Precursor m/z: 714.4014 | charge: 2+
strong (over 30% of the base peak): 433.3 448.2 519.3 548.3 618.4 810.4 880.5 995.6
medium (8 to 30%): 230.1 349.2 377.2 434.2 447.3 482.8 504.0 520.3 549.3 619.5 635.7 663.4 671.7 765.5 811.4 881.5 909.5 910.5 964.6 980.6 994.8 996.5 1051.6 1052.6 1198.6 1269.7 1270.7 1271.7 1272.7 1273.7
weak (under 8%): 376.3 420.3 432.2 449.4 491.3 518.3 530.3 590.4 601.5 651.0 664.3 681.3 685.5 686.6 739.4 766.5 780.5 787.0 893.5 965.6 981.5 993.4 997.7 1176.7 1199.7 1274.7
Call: (+229.16)-FAAVFDDGK(+229.16)
Estimated probability: 0.99
Modifications: a TMT 6/10/11-plex tag on the N-terminus and a TMT 6/10/11-plex tag on K9; Explained intensity: 71%; Bond coverage: 8 of 8; Protein's organism: Pelagomonas calceolata; Neutral mass: 1426.788 Da
Peak labels:
349.2,a1
376.3,y1
377.2,b1
420.3,a2
433.3,y2
434.2,y2 13C
448.2,b2
449.4,b2 13C
519.3,b3
520.3,b3 13C
530.3,y3-H2O
548.3,y3
549.3,y3 13C
590.4,a4
618.4,b4
619.5,b4 13C
663.4,y4
664.3,y4 13C
765.5,b5
766.5,b5 13C
810.4,y5
811.4,y5 13C
880.5,b6
881.5,b6 13C
909.5,y6
910.5,y6 13C
980.6,y7
981.5,y7 13C
995.6,b7
996.5,b7 13C
1051.6,y8
1052.6,b8

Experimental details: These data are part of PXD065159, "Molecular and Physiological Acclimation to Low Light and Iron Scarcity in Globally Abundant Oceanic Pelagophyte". Sample species: Pelagomonas calceolata. Experimental condition: strain: CCMP1756; material: cells; medium: Aquil synthetic seawater; mixed conditions: iron replete, deplete and resupply at high and low light, day and night, plus pooled reference; fraction: 4. For digestion, trypsin was used. Setup: LTQ Orbitrap Velos, CID. Low-resolution MS/MS; allow 0.5 m/z on fragment masses.